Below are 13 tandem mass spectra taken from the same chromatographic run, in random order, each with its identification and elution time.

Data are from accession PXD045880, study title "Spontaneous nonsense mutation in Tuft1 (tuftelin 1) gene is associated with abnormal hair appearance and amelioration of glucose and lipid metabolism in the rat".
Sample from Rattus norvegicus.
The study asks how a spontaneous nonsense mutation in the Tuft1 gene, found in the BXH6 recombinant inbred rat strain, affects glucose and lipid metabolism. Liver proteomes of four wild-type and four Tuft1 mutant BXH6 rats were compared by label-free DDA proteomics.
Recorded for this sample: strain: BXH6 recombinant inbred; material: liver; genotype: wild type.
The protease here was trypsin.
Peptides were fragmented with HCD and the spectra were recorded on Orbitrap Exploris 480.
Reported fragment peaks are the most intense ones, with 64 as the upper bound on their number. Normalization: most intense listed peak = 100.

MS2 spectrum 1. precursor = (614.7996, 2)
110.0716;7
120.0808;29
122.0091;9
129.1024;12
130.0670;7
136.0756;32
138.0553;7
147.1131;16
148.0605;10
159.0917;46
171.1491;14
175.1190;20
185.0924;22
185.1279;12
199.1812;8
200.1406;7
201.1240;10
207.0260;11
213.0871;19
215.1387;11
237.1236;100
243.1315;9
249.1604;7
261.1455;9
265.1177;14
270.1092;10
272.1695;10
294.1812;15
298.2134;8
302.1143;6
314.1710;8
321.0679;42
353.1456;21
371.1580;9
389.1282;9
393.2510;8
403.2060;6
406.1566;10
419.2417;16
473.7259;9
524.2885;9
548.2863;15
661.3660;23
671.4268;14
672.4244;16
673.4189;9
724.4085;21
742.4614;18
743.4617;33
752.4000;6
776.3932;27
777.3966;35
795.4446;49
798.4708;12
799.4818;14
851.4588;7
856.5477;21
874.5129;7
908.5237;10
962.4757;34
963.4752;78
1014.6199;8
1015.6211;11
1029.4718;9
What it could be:
* C[+45.9877]GNIASIMVFK	0.99
What each peak is:
- 120.0808: imm. F
- 122.0091: a1
- 129.1024: y1-H2O
- 147.1131: y1
- 207.0260: b2
- 294.1812: y2
- 321.0679: b3
- 393.2510: y3
- 524.2885: y4
- 724.4085: y6
- 795.4446: y7
- 908.5237: y8
Eluted at 94.0 min

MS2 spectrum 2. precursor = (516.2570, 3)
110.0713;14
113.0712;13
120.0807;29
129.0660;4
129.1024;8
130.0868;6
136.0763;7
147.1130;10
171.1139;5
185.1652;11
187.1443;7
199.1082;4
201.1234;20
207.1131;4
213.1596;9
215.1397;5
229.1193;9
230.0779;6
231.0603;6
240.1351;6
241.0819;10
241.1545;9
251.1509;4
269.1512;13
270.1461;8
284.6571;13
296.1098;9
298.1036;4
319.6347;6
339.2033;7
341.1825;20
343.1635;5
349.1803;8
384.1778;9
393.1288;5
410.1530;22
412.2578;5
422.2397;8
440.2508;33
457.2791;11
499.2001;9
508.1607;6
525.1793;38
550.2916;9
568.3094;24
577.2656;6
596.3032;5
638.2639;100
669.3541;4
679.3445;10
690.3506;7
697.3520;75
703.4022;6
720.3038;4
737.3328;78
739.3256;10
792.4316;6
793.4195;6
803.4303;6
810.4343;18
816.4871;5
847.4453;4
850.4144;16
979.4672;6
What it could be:
* TPAAVQELVLDNC[+45.9877]K	0.98
What each peak is:
- 129.1024: y1-H2O
- 130.0868: y1-NH3
- 147.1130: y1
- 171.1139: a2
- 185.1652: int. LV-CO
- 199.1082: b2
- 201.1234: int. LD-CO
- 213.1596: int. LV
- 229.1193: int. LD
- 230.0779: int. DN
- 240.1351: int. PAA
- 270.1461: b3
- 296.1098: y2
- 319.6347: y5++
- 339.2033: int. PAAV
- 341.1825: b4
- 343.1635: int. LDN
- 393.1288: y3-NH3
- 410.1530: y3
- 412.2578: a5
- 422.2397: b5-H2O
- 440.2508: b5
- 525.1793: y4
- 568.3094: b6
- 596.3032: int. PAAVQE
- 638.2639: y5
- 669.3541: a7
- 679.3445: b7-H2O
- 697.3520: b7
- 720.3038: y6-NH3
- 737.3328: y6
- 792.4316: b8-H2O
- 810.4343: b8
- 850.4144: y7
- 979.4672: y8
Eluted at 92.5 min

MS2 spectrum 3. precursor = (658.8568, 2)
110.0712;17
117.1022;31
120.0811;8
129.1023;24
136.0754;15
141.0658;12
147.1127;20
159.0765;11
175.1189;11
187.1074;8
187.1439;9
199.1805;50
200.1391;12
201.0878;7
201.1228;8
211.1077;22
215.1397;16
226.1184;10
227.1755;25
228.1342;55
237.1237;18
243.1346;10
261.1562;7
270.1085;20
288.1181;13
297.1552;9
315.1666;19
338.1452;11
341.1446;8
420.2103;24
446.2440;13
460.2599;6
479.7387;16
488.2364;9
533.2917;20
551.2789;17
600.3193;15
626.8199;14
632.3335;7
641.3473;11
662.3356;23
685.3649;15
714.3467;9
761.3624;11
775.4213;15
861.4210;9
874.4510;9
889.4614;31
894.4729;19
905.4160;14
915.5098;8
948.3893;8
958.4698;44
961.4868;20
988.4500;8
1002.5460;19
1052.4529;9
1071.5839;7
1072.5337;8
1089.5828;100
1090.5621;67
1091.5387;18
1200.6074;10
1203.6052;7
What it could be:
* VQSLNIEIGSEK	0.99
What each peak is:
- 129.1023: y1-H2O
- 147.1127: y1
- 200.1391: a2
- 211.1077: b2-NH3
- 228.1342: b2
- 297.1552: b3-H2O
- 315.1666: b3
- 420.2103: y4
- 533.2917: y5
- 600.3193: y11-H2O++
- 662.3356: y6
- 775.4213: y7
- 889.4614: y8
- 1002.5460: y9
- 1089.5828: y10
- 1200.6074: y11-NH3
Eluted at 59.5 min

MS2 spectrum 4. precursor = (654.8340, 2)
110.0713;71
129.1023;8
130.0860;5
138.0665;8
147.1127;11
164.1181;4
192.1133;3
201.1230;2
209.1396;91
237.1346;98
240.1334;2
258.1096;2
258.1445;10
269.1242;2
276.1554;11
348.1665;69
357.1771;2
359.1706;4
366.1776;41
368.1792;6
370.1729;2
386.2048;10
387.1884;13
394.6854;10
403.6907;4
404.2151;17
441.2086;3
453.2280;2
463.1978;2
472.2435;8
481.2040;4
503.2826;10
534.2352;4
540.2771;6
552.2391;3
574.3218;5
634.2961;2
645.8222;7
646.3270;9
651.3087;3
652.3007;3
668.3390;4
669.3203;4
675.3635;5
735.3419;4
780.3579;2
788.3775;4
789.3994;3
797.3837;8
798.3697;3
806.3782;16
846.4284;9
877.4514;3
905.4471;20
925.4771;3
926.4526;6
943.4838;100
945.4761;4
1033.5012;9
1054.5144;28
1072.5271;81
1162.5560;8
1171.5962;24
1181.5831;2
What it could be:
* HVEPGNTAVQEK	0.99
What each peak is:
- 110.0713: imm. H
- 129.1023: y1-H2O
- 130.0860: y1-NH3
- 147.1127: y1
- 209.1396: a2
- 237.1346: b2
- 258.1096: int. QE
- 258.1445: y2-H2O
- 269.1242: int. PGN
- 276.1554: y2
- 348.1665: b3-H2O
- 357.1771: int. VQE
- 359.1706: b7-H2O++
- 366.1776: b3
- 368.1792: b7++
- 370.1729: int. PGNT
- 386.2048: y3-H2O
- 387.1884: y3-NH3
- 394.6854: b8-H2O++
- 403.6907: b8++
- 404.2151: y3
- 441.2086: int. PGNTA
- 453.2280: b9++
- 472.2435: y9++
- 503.2826: y4
- 540.2771: int. PGNTAV
- 574.3218: y5
- 634.2961: b6
- 645.8222: prec-H2O++
- 646.3270: prec-H2O++ iso1
- 675.3635: y6
- 735.3419: b7
- 806.3782: b8
- 846.4284: y8
- 877.4514: a9
- 905.4471: b9
- 925.4771: y9-H2O
- 926.4526: y9-NH3
- 943.4838: y9
- 1033.5012: b10
- 1054.5144: y10-H2O
- 1072.5271: y10
- 1162.5560: b11
- 1171.5962: y11
Eluted at 19.6 min

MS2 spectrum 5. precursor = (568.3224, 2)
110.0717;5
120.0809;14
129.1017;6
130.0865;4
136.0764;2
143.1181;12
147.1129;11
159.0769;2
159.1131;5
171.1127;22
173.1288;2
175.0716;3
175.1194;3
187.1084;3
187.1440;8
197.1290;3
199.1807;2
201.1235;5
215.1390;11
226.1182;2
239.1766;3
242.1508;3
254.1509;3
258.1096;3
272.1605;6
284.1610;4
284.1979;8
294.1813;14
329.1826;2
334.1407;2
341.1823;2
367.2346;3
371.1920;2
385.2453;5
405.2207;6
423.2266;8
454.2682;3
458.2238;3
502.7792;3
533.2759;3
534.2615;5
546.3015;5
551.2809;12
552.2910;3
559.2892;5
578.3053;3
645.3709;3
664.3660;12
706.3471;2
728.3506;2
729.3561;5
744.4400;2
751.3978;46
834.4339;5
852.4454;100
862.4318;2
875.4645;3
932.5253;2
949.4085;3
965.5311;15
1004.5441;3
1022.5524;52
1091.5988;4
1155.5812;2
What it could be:
* LGITSLQEFK	0.99
What each peak is:
- 120.0809: imm. F
- 129.1017: y1-H2O
- 130.0865: y1-NH3
- 143.1181: a2
- 147.1129: y1
- 171.1127: b2
- 173.1288: int. SL-CO
- 187.1440: int. IT-CO
- 197.1290: int. IT-H2O
- 201.1235: int. SL
- 215.1390: int. IT
- 242.1508: int. LQ
- 254.1509: int. GIT-H2O
- 258.1096: int. QE
- 272.1605: int. GIT
- 284.1979: b3
- 294.1813: y2
- 329.1826: int. SLQ
- 367.2346: b4-H2O
- 371.1920: int. LQE
- 385.2453: b4
- 423.2266: y3
- 454.2682: b5-H2O
- 458.2238: int. SLQE
- 502.7792: y9-H2O++
- 533.2759: y4-H2O
- 534.2615: y4-NH3
- 551.2809: y4
- 664.3660: y5
- 751.3978: y6
- 834.4339: y7-H2O
- 852.4454: y7
- 965.5311: y8
- 1004.5441: y9-H2O
- 1022.5524: y9
Eluted at 75.4 min

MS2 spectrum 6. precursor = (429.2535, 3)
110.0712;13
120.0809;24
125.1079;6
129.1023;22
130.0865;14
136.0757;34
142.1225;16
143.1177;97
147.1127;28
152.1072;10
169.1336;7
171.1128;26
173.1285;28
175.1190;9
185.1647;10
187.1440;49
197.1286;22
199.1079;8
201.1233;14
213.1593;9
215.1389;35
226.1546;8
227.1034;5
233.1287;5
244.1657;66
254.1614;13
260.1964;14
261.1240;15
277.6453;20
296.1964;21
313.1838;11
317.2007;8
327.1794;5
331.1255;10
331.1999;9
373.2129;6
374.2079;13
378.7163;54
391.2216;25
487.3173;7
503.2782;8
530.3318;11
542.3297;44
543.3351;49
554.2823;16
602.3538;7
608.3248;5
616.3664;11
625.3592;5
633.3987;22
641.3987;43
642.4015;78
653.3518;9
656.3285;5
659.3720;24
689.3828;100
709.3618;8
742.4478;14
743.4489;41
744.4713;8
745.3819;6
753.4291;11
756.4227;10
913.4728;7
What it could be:
* RPHYVPYILK	0.99
What each peak is:
- 110.0712: imm. H
- 129.1023: y1-H2O
- 130.0865: y1-NH3
- 136.0757: imm. Y
- 147.1127: y1
- 187.1440: y3++
- 254.1614: b2
- 260.1964: y2
- 277.6453: b4++
- 317.2007: y5++
- 327.1794: b5++
- 373.2129: b3-H2O
- 374.2079: int. PYI
- 391.2216: b3
- 554.2823: b4
- 616.3664: y5-NH3
- 625.3592: a5
- 633.3987: y5
- 653.3518: b5
- 913.4728: b7
Eluted at 41.0 min

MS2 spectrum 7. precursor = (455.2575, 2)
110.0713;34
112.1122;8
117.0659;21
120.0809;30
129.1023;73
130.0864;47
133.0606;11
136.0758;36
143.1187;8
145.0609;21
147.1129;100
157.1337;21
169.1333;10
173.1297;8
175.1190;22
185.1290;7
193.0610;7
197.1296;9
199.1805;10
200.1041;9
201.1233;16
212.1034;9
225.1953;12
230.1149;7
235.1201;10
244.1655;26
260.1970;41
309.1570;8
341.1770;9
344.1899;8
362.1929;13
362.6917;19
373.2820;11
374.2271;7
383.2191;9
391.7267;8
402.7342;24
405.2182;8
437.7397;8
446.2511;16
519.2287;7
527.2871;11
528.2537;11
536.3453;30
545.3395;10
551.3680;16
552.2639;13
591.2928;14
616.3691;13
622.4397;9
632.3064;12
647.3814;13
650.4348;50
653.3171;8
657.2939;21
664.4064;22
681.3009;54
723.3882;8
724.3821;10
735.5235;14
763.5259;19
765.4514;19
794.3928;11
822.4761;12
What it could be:
* SGTQYLLK	0.99
What each peak is:
- 117.0659: a2
- 129.1023: y1-H2O
- 130.0864: y1-NH3
- 136.0758: imm. Y
- 145.0609: b2
- 147.1129: y1
- 260.1970: y2
- 373.2820: y3
- 374.2271: y6-H2O++
- 402.7342: y7-H2O++
- 446.2511: prec-H2O++
- 536.3453: y4
- 632.3064: b6-H2O
- 647.3814: y5-NH3
- 664.4064: y5
- 765.4514: y6
- 822.4761: y7
Eluted at 38.3 min

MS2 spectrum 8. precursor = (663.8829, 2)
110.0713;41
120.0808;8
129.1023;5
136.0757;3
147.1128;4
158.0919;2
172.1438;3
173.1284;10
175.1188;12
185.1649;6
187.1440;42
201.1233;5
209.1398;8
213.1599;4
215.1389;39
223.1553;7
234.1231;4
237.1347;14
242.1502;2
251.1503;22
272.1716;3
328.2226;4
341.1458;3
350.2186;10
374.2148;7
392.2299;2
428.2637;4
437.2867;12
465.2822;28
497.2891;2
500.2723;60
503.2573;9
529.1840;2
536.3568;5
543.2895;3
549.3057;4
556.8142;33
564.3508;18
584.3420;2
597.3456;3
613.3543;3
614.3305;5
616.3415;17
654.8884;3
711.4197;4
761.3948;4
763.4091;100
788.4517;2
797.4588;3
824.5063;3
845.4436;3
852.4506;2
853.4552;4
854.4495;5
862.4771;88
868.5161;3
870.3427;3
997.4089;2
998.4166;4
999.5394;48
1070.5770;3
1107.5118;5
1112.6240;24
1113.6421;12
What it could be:
* TILHVFLEQAR	0.99
What each peak is:
- 110.0713: imm. H
- 120.0808: imm. F
- 158.0919: y1-NH3
- 175.1188: y1
- 187.1440: a2
- 209.1398: int. HV-CO
- 215.1389: b2
- 223.1553: int. LH-CO
- 237.1347: int. HV
- 251.1503: int. LH
- 328.2226: b3
- 350.2186: int. LHV
- 374.2148: y3
- 437.2867: a4
- 465.2822: b4
- 497.2891: int. LHVF
- 500.2723: y8++
- 503.2573: y4
- 536.3568: a5
- 556.8142: y9++
- 564.3508: b5
- 613.3543: y10++
- 616.3415: y5
- 711.4197: b6
- 763.4091: y6
- 824.5063: b7
- 845.4436: y7-NH3
- 862.4771: y7
- 999.5394: y8
- 1112.6240: y9
Eluted at 71.5 min

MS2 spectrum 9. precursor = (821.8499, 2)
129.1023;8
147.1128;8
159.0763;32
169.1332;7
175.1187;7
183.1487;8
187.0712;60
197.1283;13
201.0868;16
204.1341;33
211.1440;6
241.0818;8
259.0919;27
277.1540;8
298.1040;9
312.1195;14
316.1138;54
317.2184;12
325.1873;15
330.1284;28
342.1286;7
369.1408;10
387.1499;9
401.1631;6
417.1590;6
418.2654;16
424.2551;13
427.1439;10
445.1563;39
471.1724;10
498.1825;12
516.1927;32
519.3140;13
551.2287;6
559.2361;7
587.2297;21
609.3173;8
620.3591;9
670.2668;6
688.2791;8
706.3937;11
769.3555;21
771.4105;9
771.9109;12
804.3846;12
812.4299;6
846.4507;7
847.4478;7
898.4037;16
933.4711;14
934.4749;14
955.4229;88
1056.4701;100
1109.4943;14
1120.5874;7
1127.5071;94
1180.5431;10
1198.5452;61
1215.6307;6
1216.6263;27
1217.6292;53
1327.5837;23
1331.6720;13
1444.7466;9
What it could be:
* DAEEAATGEC[+45.9877]TTTLGK	0.99
What each peak is:
- 129.1023: y1-H2O
- 147.1128: y1
- 159.0763: a2
- 187.0712: b2
- 201.0868: int. AE
- 204.1341: y2
- 241.0818: int. EE-H2O
- 259.0919: int. EE
- 298.1040: b3-H2O
- 312.1195: int. AEE-H2O
- 316.1138: b3
- 317.2184: y3
- 330.1284: int. AEE
- 417.1590: a4
- 418.2654: y4
- 427.1439: b4-H2O
- 445.1563: b4
- 498.1825: b5-H2O
- 516.1927: b5
- 519.3140: y5
- 559.2361: a6
- 587.2297: b6
- 620.3591: y6
- 670.2668: b7-H2O
- 688.2791: b7
- 769.3555: y7
- 898.4037: y8
- 955.4229: y9
- 1056.4701: y10
- 1109.4943: y11-H2O
- 1127.5071: y11
- 1180.5431: y12-H2O
- 1198.5452: y12
- 1327.5837: y13
Eluted at 64.2 min

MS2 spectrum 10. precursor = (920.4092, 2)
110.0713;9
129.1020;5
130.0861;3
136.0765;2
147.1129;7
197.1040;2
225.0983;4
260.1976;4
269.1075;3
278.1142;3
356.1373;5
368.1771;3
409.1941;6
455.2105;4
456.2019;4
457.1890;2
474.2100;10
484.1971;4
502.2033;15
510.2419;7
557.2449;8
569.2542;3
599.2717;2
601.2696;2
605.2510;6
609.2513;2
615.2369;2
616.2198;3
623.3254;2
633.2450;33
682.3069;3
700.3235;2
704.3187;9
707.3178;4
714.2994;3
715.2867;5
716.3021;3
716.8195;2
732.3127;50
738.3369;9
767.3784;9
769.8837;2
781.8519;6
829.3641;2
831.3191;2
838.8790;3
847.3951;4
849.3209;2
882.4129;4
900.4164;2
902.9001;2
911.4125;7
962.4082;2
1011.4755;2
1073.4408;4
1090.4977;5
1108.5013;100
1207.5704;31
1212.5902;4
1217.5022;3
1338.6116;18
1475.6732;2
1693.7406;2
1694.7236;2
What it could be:
* YNSHMVPEDGSLTC[+45.9877]LK	0.99
What each peak is:
- 110.0713: imm. H
- 129.1020: y1-H2O
- 130.0861: y1-NH3
- 136.0765: imm. Y
- 147.1129: y1
- 197.1040: int. SH-CO
- 225.0983: int. SH
- 260.1976: y2
- 269.1075: int. HM
- 278.1142: b2
- 356.1373: int. SHM
- 368.1771: int. HMV
- 409.1941: y3
- 455.2105: int. SHMV
- 474.2100: a4
- 484.1971: b4-H2O
- 502.2033: b4
- 510.2419: y4
- 599.2717: int. PEDGSL
- 605.2510: a5
- 609.2513: b11++
- 615.2369: b5-H2O
- 616.2198: b5-NH3
- 623.3254: y5
- 633.2450: b5
- 704.3187: a6
- 707.3178: b13-H2O++
- 714.2994: b6-H2O
- 715.2867: b6-NH3
- 732.3127: b6
- 738.3369: y13++
- 767.3784: y7
- 781.8519: y14++
- 829.3641: b7
- 838.8790: y15++
- 882.4129: y8
- 911.4125: prec-H2O++
- 1073.4408: b9
- 1090.4977: y10-H2O
- 1108.5013: y10
- 1207.5704: y11
- 1217.5022: b11
- 1338.6116: y12
- 1475.6732: y13
Eluted at 67.5 min

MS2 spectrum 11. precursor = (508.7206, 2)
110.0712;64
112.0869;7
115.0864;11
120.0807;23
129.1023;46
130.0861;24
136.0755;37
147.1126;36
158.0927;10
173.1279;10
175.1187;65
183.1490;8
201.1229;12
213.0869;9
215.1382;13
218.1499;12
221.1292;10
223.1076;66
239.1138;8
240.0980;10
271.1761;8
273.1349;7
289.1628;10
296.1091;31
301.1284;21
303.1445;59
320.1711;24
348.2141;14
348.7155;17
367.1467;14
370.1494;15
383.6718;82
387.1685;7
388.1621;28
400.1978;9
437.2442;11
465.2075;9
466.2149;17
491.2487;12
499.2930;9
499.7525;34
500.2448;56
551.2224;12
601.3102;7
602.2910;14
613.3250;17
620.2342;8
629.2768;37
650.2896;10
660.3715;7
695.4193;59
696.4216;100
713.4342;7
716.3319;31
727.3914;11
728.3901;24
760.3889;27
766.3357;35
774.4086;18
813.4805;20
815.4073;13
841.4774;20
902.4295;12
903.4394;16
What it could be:
* SYHYVC[+45.9877]AK	0.99
What each peak is:
- 110.0712: imm. H
- 129.1023: y1-H2O
- 130.0861: y1-NH3
- 136.0755: imm. Y
- 147.1126: y1
- 201.1229: y2-NH3
- 218.1499: y2
- 223.1076: a2
- 367.1467: y3
- 370.1494: b3-H2O
- 383.6718: y6++
- 388.1621: b3
- 400.1978: int. HYV
- 465.2075: y7++
- 466.2149: y4
- 551.2224: b4
- 629.2768: y5
- 650.2896: b5
- 766.3357: y6
Eluted at 29.7 min

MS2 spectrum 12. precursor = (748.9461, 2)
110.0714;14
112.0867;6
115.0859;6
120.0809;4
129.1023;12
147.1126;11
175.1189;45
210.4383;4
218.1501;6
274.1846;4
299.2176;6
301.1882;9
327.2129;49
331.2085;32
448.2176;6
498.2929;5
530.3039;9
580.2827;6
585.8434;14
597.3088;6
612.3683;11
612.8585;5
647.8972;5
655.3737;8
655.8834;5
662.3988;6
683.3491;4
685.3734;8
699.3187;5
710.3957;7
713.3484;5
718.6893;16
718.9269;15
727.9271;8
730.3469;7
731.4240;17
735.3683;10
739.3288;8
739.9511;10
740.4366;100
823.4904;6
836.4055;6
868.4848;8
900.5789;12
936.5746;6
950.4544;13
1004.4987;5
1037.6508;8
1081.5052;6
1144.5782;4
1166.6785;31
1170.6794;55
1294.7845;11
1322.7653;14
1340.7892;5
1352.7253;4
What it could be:
* GLRPHLLIHEGVR	0.99
What each peak is:
- 110.0714: imm. H
- 112.0867: imm. R-NH3
- 175.1189: y1
- 274.1846: y2
- 299.2176: a3
- 327.2129: b3
- 331.2085: y3
- 580.2827: y5-NH3
- 585.8434: y10++
- 597.3088: y5
- 655.3737: y11-NH3++
- 710.3957: y6
- 739.9511: prec-H2O++
- 740.4366: prec-NH3++
- 823.4904: y7
- 900.5789: b8
- 936.5746: y8
- 1037.6508: b9
- 1166.6785: b10
- 1170.6794: y10
- 1322.7653: b12
Eluted at 35.3 min

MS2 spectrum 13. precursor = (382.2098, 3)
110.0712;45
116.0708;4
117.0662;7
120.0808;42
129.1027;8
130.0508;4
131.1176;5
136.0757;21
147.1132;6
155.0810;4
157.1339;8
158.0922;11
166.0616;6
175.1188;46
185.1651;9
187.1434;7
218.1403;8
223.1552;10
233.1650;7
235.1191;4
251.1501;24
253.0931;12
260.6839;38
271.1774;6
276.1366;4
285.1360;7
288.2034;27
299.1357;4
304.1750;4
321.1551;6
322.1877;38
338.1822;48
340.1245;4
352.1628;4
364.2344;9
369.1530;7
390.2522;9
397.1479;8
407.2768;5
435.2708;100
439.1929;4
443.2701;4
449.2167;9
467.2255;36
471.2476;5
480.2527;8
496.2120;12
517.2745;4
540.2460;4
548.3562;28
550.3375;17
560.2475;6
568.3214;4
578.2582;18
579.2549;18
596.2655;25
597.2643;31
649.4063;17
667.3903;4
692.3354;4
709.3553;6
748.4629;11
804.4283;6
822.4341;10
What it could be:
* GSDHVTIFLR	0.99
What each peak is:
- 110.0712: imm. H
- 117.0662: a2
- 120.0808: imm. F
- 158.0922: y1-NH3
- 175.1188: y1
- 218.1403: y3++
- 253.0931: int. DH
- 271.1774: y2-NH3
- 288.2034: y2
- 299.1357: b6++
- 338.1822: int. HVT
- 340.1245: int. SDH
- 352.1628: int. DHV
- 369.1530: a4
- 397.1479: b4
- 435.2708: y3
- 439.1929: int. SDHV
- 443.2701: y7++
- 496.2120: b5
- 548.3562: y4
- 579.2549: b6-H2O
- 597.2643: b6
- 649.4063: y5
- 692.3354: b7-H2O
- 748.4629: y6
Eluted at 51.3 min